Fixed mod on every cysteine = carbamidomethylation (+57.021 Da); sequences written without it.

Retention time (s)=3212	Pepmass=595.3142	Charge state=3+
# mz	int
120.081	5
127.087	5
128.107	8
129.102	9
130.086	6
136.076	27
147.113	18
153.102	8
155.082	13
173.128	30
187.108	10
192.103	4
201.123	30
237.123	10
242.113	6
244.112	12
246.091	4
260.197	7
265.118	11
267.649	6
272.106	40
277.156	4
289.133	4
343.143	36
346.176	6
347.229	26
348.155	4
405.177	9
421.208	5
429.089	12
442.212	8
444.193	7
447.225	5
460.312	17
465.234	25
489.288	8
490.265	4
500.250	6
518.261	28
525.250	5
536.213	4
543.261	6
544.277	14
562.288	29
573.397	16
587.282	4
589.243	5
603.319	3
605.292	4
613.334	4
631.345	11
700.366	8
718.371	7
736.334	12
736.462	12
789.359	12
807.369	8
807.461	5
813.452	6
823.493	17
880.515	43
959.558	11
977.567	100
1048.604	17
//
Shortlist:
1) (+43.01)-VTYTPMAPGSYLISIK 0.99
Modified residues: carbamylation on the N-terminus | Elemental formula: C82H130N18O24S | Calculated monoisotopic mass: 1782.9226 Da | Mass error: -1.0 ppm | Share of listed intensity explained: 63% | Bond coverage: 11 of 15 | Neutral mass: 1782.921 Da | Order not shown by the fragments: V1-P5
Annotated peaks: [(147.113, "y1"), (260.197, "y2"), (347.229, "y3"), (460.312, "y4"), (573.397, "y5"), (736.462, "y6"), (823.493, "y7"), (880.515, "y8"), (977.567, "y9"), (489.288, "y9++"), (1048.604, "y10"), (605.292, "b5"), (736.334, "b6"), (807.369, "b7"), (129.102, "y1-H2O"), (130.086, "y1-NH3"), (959.558, "y9-H2O"), (587.282, "b5-H2O"), (789.359, "b7-H2O"), (127.087, "internal PG-CO"), (155.082, "internal PG"), (173.128, "internal IS-CO"), (201.123, "internal IS"), (237.123, "internal TY-CO"), (242.113, "internal PGS"), (265.118, "internal TY"), (277.156, "internal YL"), (405.177, "internal PGSY"), (421.208, "internal GSYL"), (518.261, "internal PGSYL"), (631.345, "internal PGSYLI"), (136.076, "immonium Y")]

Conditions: The sample comes from Homo sapiens. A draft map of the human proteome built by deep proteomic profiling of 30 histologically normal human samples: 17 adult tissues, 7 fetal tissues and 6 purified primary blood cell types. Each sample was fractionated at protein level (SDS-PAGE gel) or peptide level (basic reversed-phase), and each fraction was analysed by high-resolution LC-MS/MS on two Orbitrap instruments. The proteins had been digested by trypsin. The method of fragmentation was HCD.